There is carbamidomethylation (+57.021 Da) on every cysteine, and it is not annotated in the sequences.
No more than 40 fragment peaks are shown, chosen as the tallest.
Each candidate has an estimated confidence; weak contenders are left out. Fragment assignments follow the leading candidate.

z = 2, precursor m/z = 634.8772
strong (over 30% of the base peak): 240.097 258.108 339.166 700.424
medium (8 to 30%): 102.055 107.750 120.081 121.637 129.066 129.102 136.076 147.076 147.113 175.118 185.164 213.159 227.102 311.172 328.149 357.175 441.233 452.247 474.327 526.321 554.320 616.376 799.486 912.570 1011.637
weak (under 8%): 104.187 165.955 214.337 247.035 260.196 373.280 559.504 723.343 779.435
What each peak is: y1 = 147.113 | y2 = 260.196 | y3 = 373.280 | y4 = 474.327 | y6 = 700.424 | y7 = 799.486 | y8 = 912.570 | y9 = 1011.637 | b2 = 258.108 | b3 = 357.175 | y1-H2O = 129.102 | b2-H2O = 240.097 | b3-H2O = 339.166 | b4-H2O = 452.247 | a1 = 102.055 | VL-CO internal = 185.164 | VL internal = 213.159 | PE internal = 227.102 | PET internal = 328.149 | PETL internal = 441.233 | PETLL internal = 554.320
Rank 1: EQVLVPETLLK - confident, 99%
Modified residues: none
Elemental formula: C58H101N13O18
Theoretical neutral mass: 1267.7388 Da
Error: +0.9 ppm
Intensity explained: 73%
Protein match: Ribosomal protein L30 ferredoxin-like fold domain-containing protein (ASPBRDRAFT_24561, A0A1L9UYV3)
Residues: 12-22
Species: Aspergillus brasiliensis
Neutral mass: 1267.740 Da

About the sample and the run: The sample originates from Aspergillus brasiliensis CBS 101740. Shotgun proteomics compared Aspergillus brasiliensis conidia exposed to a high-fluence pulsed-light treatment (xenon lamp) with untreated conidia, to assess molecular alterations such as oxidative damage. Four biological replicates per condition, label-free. Sample conditions: strain: CBS 101740; material: conidia; treatment: pulsed light; dose: 1.24 J/cm2. The proteins underwent trypsin digestion. Instrument: Q Exactive HF.